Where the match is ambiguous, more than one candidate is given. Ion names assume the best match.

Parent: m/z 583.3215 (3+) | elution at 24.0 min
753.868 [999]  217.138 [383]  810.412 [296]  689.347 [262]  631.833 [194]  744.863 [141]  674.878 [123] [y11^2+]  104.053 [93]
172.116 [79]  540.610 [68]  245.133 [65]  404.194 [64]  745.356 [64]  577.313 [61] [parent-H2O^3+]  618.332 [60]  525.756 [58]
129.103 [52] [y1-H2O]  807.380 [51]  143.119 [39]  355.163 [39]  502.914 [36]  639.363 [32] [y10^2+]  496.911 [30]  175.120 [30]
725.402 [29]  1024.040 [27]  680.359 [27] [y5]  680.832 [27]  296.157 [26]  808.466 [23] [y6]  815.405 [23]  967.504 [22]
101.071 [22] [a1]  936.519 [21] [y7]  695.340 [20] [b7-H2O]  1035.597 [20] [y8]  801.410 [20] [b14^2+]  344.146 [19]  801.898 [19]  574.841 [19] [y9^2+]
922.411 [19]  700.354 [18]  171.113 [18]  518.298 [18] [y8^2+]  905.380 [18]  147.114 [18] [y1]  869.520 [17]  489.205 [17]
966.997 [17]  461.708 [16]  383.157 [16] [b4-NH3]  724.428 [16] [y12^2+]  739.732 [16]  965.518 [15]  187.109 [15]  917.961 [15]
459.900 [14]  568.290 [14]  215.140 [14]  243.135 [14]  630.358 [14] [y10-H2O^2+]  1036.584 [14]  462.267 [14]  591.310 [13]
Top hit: QGDVAEIVQKEFKEK, good
Modifications: none; Calculated monoisotopic mass: 1746.9152 Da; Error: +15.7 ppm; Share of listed intensity explained: 13%; Bond coverage: 9 of 14; Organism: Acididesulfobacillus acetoxydans
Another precursor seems to contribute: MIEDVLKDSEERMR [z=3] - y1 175.120, b2 245.133, b4 489.205, y4 591.310, y6 807.380, y7 922.411

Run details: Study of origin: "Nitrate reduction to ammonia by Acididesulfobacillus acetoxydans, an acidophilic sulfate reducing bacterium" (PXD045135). The sample analysed here came from Acididesulfobacillus acetoxydans. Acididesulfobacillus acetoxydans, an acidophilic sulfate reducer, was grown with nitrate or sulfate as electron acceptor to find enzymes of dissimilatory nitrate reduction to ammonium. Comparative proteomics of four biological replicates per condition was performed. Sample details: strain: DSM 29876; material: cells; medium: anoxic basal medium with glycerol and yeast extract; time: mid-exponential phase; treatment: nitrate as electron acceptor (20 mM nitrate). Cleavage enzyme: trypsin. Fragment spectra were generated by HCD and measured on Orbitrap Exploris 480.